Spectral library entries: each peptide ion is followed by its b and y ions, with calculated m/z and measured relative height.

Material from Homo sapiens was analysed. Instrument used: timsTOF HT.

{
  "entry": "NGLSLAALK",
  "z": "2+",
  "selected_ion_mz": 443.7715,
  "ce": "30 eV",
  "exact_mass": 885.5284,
  "x": [260.197, 331.234, 402.271, 515.355, 602.387, 715.471],
  "rel": [100, 87, 33, 84, 77, 60],
  "label": ["y2", "y3", "y4", "y5", "y6", "y7"]
}

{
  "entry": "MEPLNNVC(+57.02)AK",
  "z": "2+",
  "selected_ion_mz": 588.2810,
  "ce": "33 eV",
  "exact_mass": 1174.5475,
  "x": [261.090, 358.143, 378.181, 471.227, 477.249, 591.292, 705.335, 818.419, 915.472, 958.412],
  "rel": [100, 35, 91, 48, 45, 32, 41, 55, 22, 45],
  "label": ["b2", "b3", "y3", "b4", "y4", "y5", "y6", "y7", "y8", "b8"]
}

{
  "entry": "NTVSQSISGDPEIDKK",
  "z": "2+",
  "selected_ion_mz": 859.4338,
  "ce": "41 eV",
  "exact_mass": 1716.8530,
  "x": [315.166, 390.235, 530.257, 617.289, 729.414, 901.463, 988.495, 989.453, 1101.579, 1188.611, 1403.701],
  "rel": [51, 66, 59, 100, 45, 36, 45, 84, 30, 53, 41],
  "label": ["b3", "y3", "b5", "b6", "y6", "y8", "y9", "b10", "y10", "y11", "y13"]
}

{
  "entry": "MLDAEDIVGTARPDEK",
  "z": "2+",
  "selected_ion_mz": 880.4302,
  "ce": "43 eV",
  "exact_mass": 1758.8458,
  "x": [276.155, 360.159, 431.196, 488.235, 560.238, 644.336, 675.265, 715.373, 788.349, 816.421, 873.442, 887.418, 944.439, 972.511, 1085.595, 1200.622, 1272.625, 1329.664, 1484.705, 1515.729],
  "rel": [81, 100, 41, 51, 70, 53, 94, 72, 25, 57, 49, 19, 26, 62, 33, 58, 57, 53, 27, 79],
  "label": ["y2", "b3", "b4", "y4", "b5", "y5", "b6", "y6", "b7", "y7", "y8", "b8", "b9", "y9", "y10", "y11", "b12", "y12", "b14", "y14"]
}

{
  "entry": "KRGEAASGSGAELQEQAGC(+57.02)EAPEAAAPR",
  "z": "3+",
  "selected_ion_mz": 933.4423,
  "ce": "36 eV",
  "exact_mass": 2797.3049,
  "x": [600.277, 711.378, 782.416, 800.390, 911.458, 1071.489, 1101.528],
  "rel": [63, 100, 63, 47, 66, 65, 34],
  "label": ["y12²⁺", "y7", "y8", "b16²⁺", "y9", "y10", "b12"]
}

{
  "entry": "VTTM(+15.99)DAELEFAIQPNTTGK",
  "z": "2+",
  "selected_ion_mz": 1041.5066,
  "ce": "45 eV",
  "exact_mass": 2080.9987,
  "x": [406.230, 617.325, 745.384, 858.468, 877.397, 929.505, 1006.440, 1076.573],
  "rel": [72, 66, 100, 46, 65, 55, 35, 83],
  "label": ["y4", "y6", "y7", "y8", "b8", "y9", "b9", "y10"]
}

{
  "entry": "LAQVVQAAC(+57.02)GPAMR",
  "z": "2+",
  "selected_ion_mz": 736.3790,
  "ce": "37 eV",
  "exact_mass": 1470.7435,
  "x": [313.187, 377.197, 412.255, 474.249, 511.324, 531.271, 639.382, 691.301, 710.420, 762.339, 833.376, 961.434, 1060.503],
  "rel": [63, 33, 60, 32, 62, 89, 50, 39, 41, 100, 21, 24, 30],
  "label": ["b3", "y3", "b4", "y4", "b5", "y5", "b6", "y6", "b7", "y7", "y8", "y9", "y10"]
}

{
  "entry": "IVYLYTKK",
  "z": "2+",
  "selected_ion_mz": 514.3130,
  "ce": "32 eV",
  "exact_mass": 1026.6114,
  "x": [275.208, 376.223, 376.255, 539.319, 652.403, 753.418, 815.466, 914.535],
  "rel": [82, 79, 100, 99, 31, 96, 61, 54],
  "label": ["y2", "b3", "y3", "y4", "y5", "b6", "y6", "y7"]
}

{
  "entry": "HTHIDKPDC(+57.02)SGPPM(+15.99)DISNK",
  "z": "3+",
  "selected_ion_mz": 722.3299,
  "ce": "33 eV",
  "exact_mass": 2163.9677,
  "x": [459.223, 461.272, 489.257, 596.264, 604.284, 624.775, 717.305, 723.334, 917.440, 963.938, 974.461],
  "rel": [55, 42, 83, 100, 92, 27, 57, 72, 45, 65, 100],
  "label": ["y8²⁺", "y4", "b4", "b10²⁺", "b5", "b11²⁺", "y13²⁺", "y6", "y8", "y17²⁺", "y9"]
}

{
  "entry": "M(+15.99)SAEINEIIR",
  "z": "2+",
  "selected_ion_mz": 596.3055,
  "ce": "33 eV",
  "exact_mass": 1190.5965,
  "x": [288.203, 306.112, 401.287, 435.154, 530.330, 644.373, 757.457, 886.499, 957.536, 1044.568],
  "rel": [62, 100, 44, 89, 77, 60, 63, 70, 37, 70],
  "label": ["y2", "b3", "y3", "b4", "y4", "y5", "y6", "y7", "y8", "y9"]
}

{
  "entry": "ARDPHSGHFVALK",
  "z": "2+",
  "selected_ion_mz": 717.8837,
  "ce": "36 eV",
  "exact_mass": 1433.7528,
  "x": [331.234, 343.172, 771.451, 858.397, 1092.595],
  "rel": [100, 64, 42, 36, 29],
  "label": ["y3", "b3", "y7", "b8", "y10"]
}

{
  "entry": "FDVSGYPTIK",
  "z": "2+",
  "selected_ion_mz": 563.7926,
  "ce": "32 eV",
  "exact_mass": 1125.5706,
  "x": [263.103, 362.171, 458.297, 621.361, 669.288, 678.382, 765.414, 864.483, 979.509],
  "rel": [40, 100, 50, 31, 58, 83, 28, 48, 34],
  "label": ["b2", "b3", "y4", "y5", "b6", "y6", "y7", "y8", "y9"]
}

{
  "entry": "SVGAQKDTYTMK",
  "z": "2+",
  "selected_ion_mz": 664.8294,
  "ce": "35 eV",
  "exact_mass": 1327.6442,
  "x": [278.153, 315.166, 379.201, 443.225, 542.264, 571.320, 643.312, 686.347, 758.339, 886.434, 950.458, 1014.492, 1051.505, 1085.530, 1142.551],
  "rel": [67, 94, 100, 68, 81, 30, 53, 33, 39, 48, 29, 53, 66, 41, 44],
  "label": ["y2", "b4", "y3", "b5", "y4", "b6", "y5", "b7", "y6", "y7", "b9", "y8", "b10", "y9", "y10"]
}

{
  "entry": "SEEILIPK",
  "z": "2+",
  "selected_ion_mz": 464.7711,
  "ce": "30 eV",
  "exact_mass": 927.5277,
  "x": [244.166, 346.124, 357.250, 470.334, 572.293, 583.418, 712.460, 841.503],
  "rel": [53, 100, 32, 32, 44, 29, 33, 30],
  "label": ["y2", "b3", "y3", "y4", "b5", "y5", "y6", "y7"]
}